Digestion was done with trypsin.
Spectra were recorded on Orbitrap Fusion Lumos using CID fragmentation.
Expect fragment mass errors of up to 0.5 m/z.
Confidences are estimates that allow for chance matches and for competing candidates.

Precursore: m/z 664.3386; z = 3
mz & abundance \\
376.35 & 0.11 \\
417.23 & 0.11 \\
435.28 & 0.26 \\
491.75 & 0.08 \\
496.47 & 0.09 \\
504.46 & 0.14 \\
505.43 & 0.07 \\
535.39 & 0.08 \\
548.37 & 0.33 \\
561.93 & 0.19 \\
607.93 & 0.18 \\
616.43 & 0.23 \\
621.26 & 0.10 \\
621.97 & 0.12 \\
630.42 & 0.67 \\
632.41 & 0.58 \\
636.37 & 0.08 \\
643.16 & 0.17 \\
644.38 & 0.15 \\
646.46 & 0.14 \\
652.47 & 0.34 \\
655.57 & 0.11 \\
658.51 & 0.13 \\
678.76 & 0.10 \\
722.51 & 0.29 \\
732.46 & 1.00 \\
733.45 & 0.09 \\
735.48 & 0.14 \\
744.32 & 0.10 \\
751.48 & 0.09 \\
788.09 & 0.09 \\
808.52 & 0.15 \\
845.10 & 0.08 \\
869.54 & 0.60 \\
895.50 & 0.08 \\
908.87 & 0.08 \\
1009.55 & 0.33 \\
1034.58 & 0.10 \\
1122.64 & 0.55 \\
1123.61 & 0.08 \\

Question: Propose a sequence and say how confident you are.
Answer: [+229.1629]-AFSESGSNLHALMNQR, 0.99

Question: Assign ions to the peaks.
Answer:
| m/z | ion |
|---|---|
| 732.46 | y6 |
| 630.42 | b10 2+ |
| 869.54 | y7 |
| 1122.64 | b9 |
| 548.37 | y4 |
| 1009.55 | b8 |
| 722.51 | b12 2+ |
| 435.28 | y7 2+ |
| 561.93 | b9 2+ |
| 808.52 | b6 |
| 646.46 | b4-H2O |
| 658.51 | prec-H2O 3+ |
| 655.57 | y12-H2O 2+ |
| 417.23 | y3 |
| 621.26 | y11 2+ or b10-H2O 2+ |
| 751.48 | b5 |
| 496.47 | b8-H2O 2+ |
| 788.09 | b13 2+ |
| 1123.61 | b9 isotope |
| 895.50 | b7 |
| 845.10 | b14 2+ |
| 535.39 | b3 |
| 491.75 | y8 2+ |
| 908.87 | b15 2+ |

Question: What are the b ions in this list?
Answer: b3, b5, b6, b7, b8, b9, b10, b12, b13, b14 and b15.

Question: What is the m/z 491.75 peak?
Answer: m/z 491.75 is identified as y8 2+, representing the last 8 residues (LHALMNQR), charge 2+.

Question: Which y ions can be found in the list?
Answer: y3, y4, y6, y7 and y8.